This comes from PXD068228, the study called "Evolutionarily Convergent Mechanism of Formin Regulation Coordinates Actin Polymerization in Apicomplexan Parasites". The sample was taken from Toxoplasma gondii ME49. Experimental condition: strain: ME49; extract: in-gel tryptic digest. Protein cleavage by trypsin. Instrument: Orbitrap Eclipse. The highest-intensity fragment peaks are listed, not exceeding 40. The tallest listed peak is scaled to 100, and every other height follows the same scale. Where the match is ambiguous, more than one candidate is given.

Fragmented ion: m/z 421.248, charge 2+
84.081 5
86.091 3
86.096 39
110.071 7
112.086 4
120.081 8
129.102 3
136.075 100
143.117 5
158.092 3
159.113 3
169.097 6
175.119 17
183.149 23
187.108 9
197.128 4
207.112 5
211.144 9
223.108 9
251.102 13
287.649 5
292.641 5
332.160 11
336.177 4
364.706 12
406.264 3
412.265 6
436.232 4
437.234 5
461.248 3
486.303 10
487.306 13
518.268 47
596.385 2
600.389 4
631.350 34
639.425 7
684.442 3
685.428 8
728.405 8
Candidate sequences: {"LPLGGGTAR": "almost certain"}
Calculated mass: 840.4818 Da | Explained intensity: 43% | Cleavages seen: 5 of 8 | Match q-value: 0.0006 | Neutral mass: 840.481 Da
Matched peaks:
immonium L/I	86.10
immonium R-NH3	112.09
y1-NH3	158.09
y1	175.12
a2	183.15
b2	211.14
y8 2+	364.71
y5	461.25
y6	518.27
y7	631.35
y8	728.41